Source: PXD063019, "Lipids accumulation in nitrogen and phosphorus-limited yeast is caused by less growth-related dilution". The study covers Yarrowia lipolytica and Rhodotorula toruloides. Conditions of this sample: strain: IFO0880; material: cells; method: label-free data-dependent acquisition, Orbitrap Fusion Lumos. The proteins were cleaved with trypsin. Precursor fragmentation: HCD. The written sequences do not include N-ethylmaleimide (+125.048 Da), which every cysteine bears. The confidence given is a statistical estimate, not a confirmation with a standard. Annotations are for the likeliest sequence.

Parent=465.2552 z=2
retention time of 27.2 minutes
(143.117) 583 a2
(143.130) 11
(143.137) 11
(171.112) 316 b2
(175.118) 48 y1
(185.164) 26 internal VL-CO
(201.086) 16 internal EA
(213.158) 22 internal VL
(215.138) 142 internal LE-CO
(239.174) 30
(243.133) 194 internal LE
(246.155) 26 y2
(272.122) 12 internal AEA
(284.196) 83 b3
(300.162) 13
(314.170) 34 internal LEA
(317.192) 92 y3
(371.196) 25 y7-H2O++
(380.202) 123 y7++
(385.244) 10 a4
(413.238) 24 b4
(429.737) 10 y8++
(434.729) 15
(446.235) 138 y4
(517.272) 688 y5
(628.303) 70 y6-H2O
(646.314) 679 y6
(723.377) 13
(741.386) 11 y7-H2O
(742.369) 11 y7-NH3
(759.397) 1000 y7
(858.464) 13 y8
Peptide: AVLEAEAAR
Match confidence: almost certain, 99%
Lower-ranked matches: none close
Modified residues: none; Elemental formula: C39H68N12O14; Precursor mass error: -2.1 ppm; Share of listed intensity explained: 98%; Cleavages seen: 8 of 8; Measured neutral mass: 928.496 Da; Residues the ladder does not order: none